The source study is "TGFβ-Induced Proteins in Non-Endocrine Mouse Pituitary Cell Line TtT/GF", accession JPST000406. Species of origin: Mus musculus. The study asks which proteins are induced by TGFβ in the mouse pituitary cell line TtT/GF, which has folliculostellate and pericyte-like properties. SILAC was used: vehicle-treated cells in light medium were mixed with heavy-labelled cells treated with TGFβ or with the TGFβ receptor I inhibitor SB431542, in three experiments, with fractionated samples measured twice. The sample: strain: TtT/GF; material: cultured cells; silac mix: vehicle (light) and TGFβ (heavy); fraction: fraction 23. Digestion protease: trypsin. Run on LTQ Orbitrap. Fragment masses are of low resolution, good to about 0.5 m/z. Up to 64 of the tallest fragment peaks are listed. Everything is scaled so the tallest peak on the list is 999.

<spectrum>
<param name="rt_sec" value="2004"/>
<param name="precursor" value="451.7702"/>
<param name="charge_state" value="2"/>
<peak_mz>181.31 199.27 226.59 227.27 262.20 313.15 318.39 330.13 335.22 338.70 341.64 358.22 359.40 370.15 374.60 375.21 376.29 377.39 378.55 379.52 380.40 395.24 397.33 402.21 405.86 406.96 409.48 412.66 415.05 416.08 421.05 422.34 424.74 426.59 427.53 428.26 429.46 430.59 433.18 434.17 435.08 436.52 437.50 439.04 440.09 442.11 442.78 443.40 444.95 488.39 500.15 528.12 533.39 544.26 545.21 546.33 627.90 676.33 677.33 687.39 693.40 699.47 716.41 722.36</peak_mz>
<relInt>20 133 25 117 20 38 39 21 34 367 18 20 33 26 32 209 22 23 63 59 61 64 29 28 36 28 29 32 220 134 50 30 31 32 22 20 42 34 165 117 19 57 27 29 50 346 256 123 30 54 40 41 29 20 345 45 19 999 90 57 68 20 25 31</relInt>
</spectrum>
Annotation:
- 676.33: y6
- 338.70: y6 2+
- 545.21: y5
- 442.78: precursor-H2O 2+
- 415.05: b4
- 375.21: y3
- 199.27: a2
- 227.27: b2
- 677.33: y6 M+1
- 488.39: y4
- 546.33: y5 M+1
- 722.36: b7
- 376.29: y3 M+1
First choice: LIMGIGHR[Label:13C(6)]
How sure: 99%
Formula: C33[13C]6H69N13O9S
Theoretical neutral mass: 901.5263 Da
Bonds covered: 5 of 7
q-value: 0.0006
From protein: ATP-citrate synthase (Acly, Q91V92)
Location: 959-966